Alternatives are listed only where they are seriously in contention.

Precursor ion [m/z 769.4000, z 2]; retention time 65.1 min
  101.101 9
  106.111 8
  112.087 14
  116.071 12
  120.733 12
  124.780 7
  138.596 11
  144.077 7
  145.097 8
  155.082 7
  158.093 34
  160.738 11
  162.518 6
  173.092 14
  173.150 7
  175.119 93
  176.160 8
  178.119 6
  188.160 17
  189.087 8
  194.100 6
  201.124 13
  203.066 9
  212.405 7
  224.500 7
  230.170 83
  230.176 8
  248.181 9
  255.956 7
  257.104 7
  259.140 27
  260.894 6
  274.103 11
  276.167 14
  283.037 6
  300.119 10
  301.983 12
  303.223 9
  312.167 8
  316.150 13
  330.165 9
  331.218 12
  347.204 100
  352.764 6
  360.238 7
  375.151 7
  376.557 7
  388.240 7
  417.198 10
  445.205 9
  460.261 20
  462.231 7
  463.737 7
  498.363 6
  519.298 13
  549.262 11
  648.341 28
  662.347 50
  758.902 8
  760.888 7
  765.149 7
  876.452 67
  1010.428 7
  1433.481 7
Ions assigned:
175.119,y1
276.167,y2
347.204,y3
462.231,y4
549.262,y5
662.347,y6
331.218,b1
460.261,b2
648.341,b4
876.452,b6
158.093,y1-NH3
259.140,y2-NH3
445.205,y4-NH3
303.223,a1
519.298,a3
760.888,prec-NH3++
145.097,internal-AT-CO
155.082,internal-AT-H2O
173.092,internal-AT
189.087,internal-ST
201.124,internal-IS
203.066,internal-SD
274.103,internal-SDA
316.150,internal-DIS
330.165,internal-TLD
375.151,internal-SDAT
417.198,internal-STLD
112.087,imm. R-NH3
230.170,cleaved tag
Candidate sequences:
1) [+229.1629]-TESTLDISDATR (prob. 99%)
Modified residues: a TMT 6/10/11-plex tag on the N-terminus
Chemical formula: C60[13C]4H109N16[15N]O26
Calculated mass: 1536.7834 Da
Error: +1.3 ppm
Intensity explained: 71%
Bonds covered: 9 of 11
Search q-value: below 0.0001
Protein match: Protein downstream neighbor of son homolog (hd, Q9VNA8)
Observed mass: 1536.785 Da

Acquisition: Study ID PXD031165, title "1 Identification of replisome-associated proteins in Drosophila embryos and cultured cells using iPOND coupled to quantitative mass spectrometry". The sample was obtained from Drosophila melanogaster. iPOND (isolation of proteins on nascent DNA) coupled to TMT quantitative proteomics was used to identify replication fork-associated proteins in post-MZT Drosophila embryos and cultured S2 cells. EdU pulse-labelled samples were compared with thymidine chase controls across biological replicates multiplexed in one TMT experiment per system. Sample conditions: material: whole embryos; time: 3-5 h after egg laying (post-MZT); extract: iPOND streptavidin pull-down of EdU-labelled nascent chromatin; multiplexed conditions: EdU pulse and thymidine chase replicates. The peptides result from digestion with trypsin. Ion dissociation was performed by HCD.